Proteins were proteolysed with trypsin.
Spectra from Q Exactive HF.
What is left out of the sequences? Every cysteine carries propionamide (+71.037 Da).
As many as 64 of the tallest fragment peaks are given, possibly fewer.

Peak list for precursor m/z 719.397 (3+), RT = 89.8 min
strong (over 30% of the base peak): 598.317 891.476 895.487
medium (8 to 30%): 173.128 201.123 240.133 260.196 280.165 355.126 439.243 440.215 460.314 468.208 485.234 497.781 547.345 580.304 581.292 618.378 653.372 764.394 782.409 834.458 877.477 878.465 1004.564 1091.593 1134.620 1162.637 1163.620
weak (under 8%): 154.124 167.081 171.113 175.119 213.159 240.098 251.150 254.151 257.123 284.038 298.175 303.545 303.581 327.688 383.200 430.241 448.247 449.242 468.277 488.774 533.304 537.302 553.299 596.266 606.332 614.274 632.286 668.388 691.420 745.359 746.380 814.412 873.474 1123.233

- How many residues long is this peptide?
  The peptide is 21 residues long.

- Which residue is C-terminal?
  K = lysine.

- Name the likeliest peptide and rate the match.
  * QQDIIPSLVASIGDTASSLLK (prob. 0.99)

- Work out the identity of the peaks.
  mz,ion
891.476,y9
895.487,b8
598.317,b5
1091.593,y11
764.394,b7-H2O
834.458,y8
782.409,b7
468.208,b4-NH3
1162.637,y12
1004.564,y10
580.304,b5-H2O
877.477,b8-H2O
581.292,b5-NH3
547.345,y5
485.234,b4
878.465,b8-NH3
618.378,y6
280.165,IPS-H2O internal
201.123,SL internal
355.126,b3-NH3
173.128,SL-CO internal
460.314,y4
260.196,y2
1134.620,b11-H2O
298.175,IPS internal
873.474,y9-H2O
257.123,b2
537.302,y11-H2O^2+
171.113,VA internal
240.098,b2-NH3
213.159,LV internal

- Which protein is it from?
  Vacuolar protein sorting 13 homolog C (VPS13C, E1BPX1), residues 589 to 609.

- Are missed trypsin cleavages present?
  Missed cleavages: none.